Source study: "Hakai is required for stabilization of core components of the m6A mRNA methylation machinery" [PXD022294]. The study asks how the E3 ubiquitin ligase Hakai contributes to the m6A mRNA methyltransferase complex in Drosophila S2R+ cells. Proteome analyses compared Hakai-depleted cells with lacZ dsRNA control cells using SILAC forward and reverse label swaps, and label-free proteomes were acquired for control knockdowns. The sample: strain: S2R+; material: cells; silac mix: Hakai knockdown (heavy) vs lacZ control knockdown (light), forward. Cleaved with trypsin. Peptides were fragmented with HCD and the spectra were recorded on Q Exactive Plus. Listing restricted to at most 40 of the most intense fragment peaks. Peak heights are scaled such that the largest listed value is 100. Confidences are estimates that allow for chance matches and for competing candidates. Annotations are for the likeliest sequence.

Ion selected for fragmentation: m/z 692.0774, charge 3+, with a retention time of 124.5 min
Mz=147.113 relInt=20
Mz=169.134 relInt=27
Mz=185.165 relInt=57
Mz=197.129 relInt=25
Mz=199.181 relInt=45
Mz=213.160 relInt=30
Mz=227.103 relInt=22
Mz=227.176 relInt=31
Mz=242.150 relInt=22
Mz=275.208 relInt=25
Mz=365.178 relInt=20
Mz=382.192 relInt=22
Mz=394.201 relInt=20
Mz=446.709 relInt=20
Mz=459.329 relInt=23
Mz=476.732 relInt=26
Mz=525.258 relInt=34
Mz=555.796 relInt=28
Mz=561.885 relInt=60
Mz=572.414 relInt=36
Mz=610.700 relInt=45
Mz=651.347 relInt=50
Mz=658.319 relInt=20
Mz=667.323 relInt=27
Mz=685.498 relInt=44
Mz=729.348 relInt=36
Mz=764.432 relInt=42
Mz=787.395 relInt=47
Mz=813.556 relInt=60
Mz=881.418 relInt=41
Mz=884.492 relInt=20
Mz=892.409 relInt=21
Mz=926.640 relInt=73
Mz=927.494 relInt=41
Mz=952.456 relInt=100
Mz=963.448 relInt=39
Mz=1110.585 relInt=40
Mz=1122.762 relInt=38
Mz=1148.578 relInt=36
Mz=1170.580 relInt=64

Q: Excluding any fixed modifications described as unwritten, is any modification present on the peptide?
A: No modifications to list.

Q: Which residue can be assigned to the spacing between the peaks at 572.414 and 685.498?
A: For a gap of 113.084, the match is leucine or isoleucine (L/I), with residue mass 113.084.

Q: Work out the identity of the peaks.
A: y1 at 147.113 | y2 at 275.208 | y4 at 459.329 | y5 at 572.414 | y6 at 685.498 | y7 at 813.556 | y8 at 926.640 | y10 at 1122.762 | y10^2 at 561.885 | y17^3 at 610.700 | b3 at 382.192 | b6 at 667.323 | b8 at 881.418 | b9 at 952.456 | b9^2 at 476.732 | b10^2 at 525.258 | b11 at 1148.578 | int. PV-CO at 169.134 | int. VL-CO at 185.165 | int. PV at 197.129 | int. IL-CO at 199.181 | int. VL at 213.160 | int. IL at 227.176 | int. LQ at 242.150

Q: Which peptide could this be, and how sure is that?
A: IMHGEVVDAPVLQILAIKK, firm, 99%